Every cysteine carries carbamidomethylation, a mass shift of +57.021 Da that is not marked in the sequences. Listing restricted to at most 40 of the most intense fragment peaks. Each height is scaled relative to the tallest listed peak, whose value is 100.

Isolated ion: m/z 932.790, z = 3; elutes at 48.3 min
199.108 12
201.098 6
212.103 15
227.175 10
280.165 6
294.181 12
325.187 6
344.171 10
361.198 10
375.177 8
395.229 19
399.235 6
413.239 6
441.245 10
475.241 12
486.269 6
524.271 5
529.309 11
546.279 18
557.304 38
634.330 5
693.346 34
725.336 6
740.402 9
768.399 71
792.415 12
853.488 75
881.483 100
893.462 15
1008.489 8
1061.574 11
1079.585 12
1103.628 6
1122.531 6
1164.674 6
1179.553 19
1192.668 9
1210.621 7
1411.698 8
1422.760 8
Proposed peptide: no confident match
Precursor neutral mass: 2795.348 Da

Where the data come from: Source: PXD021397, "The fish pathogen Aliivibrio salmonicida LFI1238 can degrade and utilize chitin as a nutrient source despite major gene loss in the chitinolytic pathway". The sample comes from Aliivibrio salmonicida LFI1238. Conditions of this sample: strain: LFI1238; medium: minimal medium with 1% beta-chitin as sole carbon source; time: mid-exponential phase. Peptides were generated by digestion with trypsin. Fragment spectra were generated by HCD and measured on Q Exactive.